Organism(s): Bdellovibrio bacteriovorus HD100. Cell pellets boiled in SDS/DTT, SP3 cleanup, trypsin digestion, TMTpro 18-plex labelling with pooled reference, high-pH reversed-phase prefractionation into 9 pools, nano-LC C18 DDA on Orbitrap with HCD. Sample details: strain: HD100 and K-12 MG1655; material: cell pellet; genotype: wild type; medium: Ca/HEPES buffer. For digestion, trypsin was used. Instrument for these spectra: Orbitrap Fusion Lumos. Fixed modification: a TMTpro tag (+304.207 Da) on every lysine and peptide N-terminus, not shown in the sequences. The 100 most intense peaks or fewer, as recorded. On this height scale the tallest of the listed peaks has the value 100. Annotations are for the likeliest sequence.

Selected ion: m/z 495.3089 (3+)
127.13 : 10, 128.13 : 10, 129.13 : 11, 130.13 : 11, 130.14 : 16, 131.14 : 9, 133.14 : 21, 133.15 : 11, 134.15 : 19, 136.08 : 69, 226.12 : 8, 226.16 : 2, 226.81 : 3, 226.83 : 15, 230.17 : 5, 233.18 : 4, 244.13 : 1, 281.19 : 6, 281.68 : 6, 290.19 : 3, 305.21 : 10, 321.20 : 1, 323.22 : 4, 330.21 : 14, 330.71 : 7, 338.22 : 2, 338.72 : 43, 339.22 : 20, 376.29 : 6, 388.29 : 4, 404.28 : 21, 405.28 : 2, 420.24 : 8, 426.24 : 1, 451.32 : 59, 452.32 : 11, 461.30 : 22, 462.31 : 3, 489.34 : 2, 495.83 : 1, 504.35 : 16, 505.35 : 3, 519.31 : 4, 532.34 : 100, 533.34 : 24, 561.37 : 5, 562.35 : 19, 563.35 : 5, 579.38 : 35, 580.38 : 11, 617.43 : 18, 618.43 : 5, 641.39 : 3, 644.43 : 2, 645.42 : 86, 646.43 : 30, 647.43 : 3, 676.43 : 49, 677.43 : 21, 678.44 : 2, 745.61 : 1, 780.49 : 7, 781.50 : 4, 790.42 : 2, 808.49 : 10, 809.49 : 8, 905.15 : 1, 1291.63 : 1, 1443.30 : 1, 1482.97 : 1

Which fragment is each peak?
451.32 = y1; 226.16 = y1++; 579.38 = y2; 290.19 = y2++; 676.43 = y3; 338.72 = y3++; 404.28 = b1; 461.30 = b2; 532.34 = b3; 645.42 = b4; 808.49 = b5; 561.37 = y2-H2O; 562.35 = y2-NH3; 281.68 = y2-NH3++; 330.21 = y3-NH3++; 376.29 = a1; 504.35 = a3; 617.43 = a4; 780.49 = a5; 226.12 = PQ internal; 136.08 = imm Y; 305.21 = whole tag; 127.13 = reporter; 128.13 = reporter; 129.13 = reporter; 130.13 = reporter; 130.14 = reporter; 131.14 = reporter; 133.14 = reporter; 133.15 = reporter; 134.15 = reporter; 330.71 = y3-NH3++ 13C; 339.22 = y3++ 13C; 405.28 = b1 13C; 452.32 = y1 13C; 462.31 = b2 13C; 505.35 = a3 13C; 533.34 = b3 13C; 563.35 = y2-NH3 13C; 580.38 = y2 13C; 618.43 = a4 13C; 646.43 = b4 13C; 647.43 = b4 13C2; 677.43 = y3 13C; 678.44 = y3 13C2; 781.50 = a5 13C; 809.49 = b5 13C

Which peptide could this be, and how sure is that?
VGALYPQK
Est. probability: 0.99
Next best: -

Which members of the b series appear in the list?
b1, b2, b3, b4 and b5.

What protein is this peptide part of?
Phosphoglucosamine mutase (glmM, Q6MLS4), residues 227 to 234.

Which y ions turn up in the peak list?
y1, y2 and y3.